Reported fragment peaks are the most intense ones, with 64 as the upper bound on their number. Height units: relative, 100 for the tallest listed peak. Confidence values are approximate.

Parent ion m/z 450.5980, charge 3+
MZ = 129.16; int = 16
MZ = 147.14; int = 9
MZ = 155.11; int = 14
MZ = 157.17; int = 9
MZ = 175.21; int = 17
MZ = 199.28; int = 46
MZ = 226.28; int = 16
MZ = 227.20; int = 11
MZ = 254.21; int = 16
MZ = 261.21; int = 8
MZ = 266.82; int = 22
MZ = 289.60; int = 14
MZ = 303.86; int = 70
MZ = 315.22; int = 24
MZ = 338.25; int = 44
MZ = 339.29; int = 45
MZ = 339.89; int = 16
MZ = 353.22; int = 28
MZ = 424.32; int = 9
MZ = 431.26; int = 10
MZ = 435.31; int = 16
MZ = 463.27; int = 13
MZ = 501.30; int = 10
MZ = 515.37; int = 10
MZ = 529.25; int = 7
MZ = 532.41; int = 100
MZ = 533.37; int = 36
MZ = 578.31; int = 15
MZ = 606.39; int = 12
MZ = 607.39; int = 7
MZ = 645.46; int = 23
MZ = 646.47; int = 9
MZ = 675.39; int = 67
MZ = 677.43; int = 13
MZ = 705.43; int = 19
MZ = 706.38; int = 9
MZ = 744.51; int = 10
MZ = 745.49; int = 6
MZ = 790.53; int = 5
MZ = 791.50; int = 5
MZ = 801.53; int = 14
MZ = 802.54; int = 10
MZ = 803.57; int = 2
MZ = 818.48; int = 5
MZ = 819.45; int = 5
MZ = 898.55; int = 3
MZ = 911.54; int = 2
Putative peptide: GTRHPGVLPLFR - 0.99
Modifications: none | Formula: C62H100N20O14 | Error: -0.5 ppm | Cleavages seen: 8 of 11 | Protein: Signal-induced proliferation-associated 1-like protein 3 (Sipa1l3, G3X9J0) | Protein positions: 183-194 | Organism: Mus musculus | Neutral mass: 1348.772 Da | Order not shown by the fragments: G1-R3, L10-F11
Identified fragments:
  532.41 y4
  303.86 b6++
  533.37 y4 M+1
  353.22 b7++
  315.22 b3
  645.46 y5
  266.82 y4++
  705.43 b7
  175.21 y1
  435.31 y3
  801.53 y7
  606.39 b6
  744.51 y6
  157.17 y1-H2O
  646.47 y5 M+1
  706.38 b7 M+1
  424.32 a4
  607.39 b6 M+1
  745.49 y6 M+1
  790.53 a8
  818.48 b8
  898.55 y8

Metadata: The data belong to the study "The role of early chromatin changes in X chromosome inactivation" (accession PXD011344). The sample under study is from Mus musculus. Sample details: strain: TX1072 female embryonic stem cell line or derived clone; material: embryonic stem cell nuclear extract; extract: anti-FLAG immunoprecipitation, on-bead digest. Digest: trypsin. MS2 spectra: HCD, acquired on Orbitrap Fusion. Expect fragment mass errors of up to 0.5 m/z.